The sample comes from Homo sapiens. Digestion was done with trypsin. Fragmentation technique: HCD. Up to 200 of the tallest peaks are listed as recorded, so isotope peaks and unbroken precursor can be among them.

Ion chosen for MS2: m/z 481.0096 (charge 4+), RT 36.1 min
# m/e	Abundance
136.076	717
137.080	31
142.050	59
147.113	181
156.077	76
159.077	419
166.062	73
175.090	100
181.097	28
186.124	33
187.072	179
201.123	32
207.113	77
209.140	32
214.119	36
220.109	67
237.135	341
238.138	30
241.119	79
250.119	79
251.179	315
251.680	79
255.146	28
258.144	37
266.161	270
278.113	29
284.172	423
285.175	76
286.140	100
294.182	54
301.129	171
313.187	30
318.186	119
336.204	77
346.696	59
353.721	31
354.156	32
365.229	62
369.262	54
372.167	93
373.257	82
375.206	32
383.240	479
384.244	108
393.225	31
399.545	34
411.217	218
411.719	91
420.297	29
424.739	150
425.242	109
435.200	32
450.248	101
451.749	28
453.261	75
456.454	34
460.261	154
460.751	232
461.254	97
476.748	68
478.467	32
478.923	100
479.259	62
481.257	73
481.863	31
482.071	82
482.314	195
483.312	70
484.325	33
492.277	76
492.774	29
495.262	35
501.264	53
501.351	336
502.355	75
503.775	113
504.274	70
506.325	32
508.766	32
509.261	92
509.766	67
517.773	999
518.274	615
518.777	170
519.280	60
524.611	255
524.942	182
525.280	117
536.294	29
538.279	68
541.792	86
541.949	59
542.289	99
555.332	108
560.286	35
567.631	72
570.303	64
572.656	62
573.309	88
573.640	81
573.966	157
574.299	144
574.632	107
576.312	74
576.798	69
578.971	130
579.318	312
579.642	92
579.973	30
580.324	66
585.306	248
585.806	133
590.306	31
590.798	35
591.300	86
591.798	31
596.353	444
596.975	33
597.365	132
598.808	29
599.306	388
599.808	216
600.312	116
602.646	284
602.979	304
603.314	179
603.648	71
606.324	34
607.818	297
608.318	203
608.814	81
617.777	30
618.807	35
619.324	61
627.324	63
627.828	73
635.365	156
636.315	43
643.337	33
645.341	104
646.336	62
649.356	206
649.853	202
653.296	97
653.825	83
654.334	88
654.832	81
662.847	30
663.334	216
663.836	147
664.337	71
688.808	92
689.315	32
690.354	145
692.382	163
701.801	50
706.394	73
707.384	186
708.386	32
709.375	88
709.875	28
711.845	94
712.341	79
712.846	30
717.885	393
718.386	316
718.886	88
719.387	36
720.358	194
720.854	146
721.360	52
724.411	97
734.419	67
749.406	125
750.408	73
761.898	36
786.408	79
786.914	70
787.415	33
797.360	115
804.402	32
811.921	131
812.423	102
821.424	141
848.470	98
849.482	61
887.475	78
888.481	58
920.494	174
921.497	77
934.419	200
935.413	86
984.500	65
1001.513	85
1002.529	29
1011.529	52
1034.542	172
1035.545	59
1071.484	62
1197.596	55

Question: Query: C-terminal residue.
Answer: Lysine (K).

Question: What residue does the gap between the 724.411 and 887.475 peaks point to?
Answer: The difference is 163.064, which corresponds to tyrosine (Y), residue mass 163.063.

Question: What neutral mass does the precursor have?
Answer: Evaluating 4 × (m/z − 1.00728) gives 1920.009 Da.

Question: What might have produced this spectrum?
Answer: N[+0.9840]AVIRHEVNYQNVVHK
Reliability: very likely

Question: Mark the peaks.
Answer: 147.113 is y1+, 284.172 is y2+, 383.240 is y3+, 596.353 is y5+, 724.411 is y6+, 887.475 is y7+, 1001.513 is y8+, 501.264 is y8++, 761.898 is y12++, 187.072 is b2+, 286.140 is b3+, 692.382 is b6+, 346.696 is b6++, 821.424 is b7+, 411.217 is b7++, 920.494 is b8+, 460.751 is b8++, 1034.542 is b9+, 517.773 is b9++, 1197.596 is b10+, 599.306 is b10++, 663.334 is b11++, 720.358 is b12++, 266.161 is y2-H2O+, 365.229 is y3-H2O+, 707.384 is y6-NH3+, 804.402 is b7-NH3+, 451.749 is b8-H2O++, 508.766 is b9-H2O++, 509.261 is b9-NH3++, 654.334 is b11-H2O++, 711.845 is b12-NH3++, 159.077 is a2+, 258.144 is a3+, 476.748 is precursor-NH3++++, 186.124 is int(VN-CO), 209.140 is int(VH-CO), 214.119 is int(VN), 237.135 is int(VH), 250.119 is int(NY-CO), 278.113 is int(NY), 313.187 is int(NVV), 336.204 is int(VVH), 369.262 is int(VIR), 450.248 is int(NVVH), 536.294 is int(IRHE), 136.076 is immonium Y, 137.080 is immonium Y 13C, 238.138 is int(VH) 13C, 285.175 is y2+ 13C, 384.244 is y3+ 13C, 411.719 is b7++ 13C, 461.254 is b8++ 13C, 509.766 is b9-NH3++ 13C, 518.274 is b9++ 13C, 518.777 is b9++ 13C2, 519.280 is b9++ 13C3, 599.808 is b10++ 13C, 600.312 is b10++ 13C2, 654.832 is b11-H2O++ 13C, 663.836 is b11++ 13C, 664.337 is b11++ 13C2, 708.386 is y6-NH3+ 13C, 712.341 is b12-NH3++ 13C, 712.846 is b12-NH3++ 13C2, 720.854 is b12++ 13C, 721.360 is b12++ 13C2, 888.481 is y7+ 13C, 921.497 is b8+ 13C, 1035.545 is b9+ 13C

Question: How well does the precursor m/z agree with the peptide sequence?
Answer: The error is +6.6 ppm relative to the theoretical m/z of 481.0064.

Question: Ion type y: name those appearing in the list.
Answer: y1, y2, y3, y5, y6, y7, y8 and y12.

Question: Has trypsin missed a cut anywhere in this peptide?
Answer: 1 missed: after R5.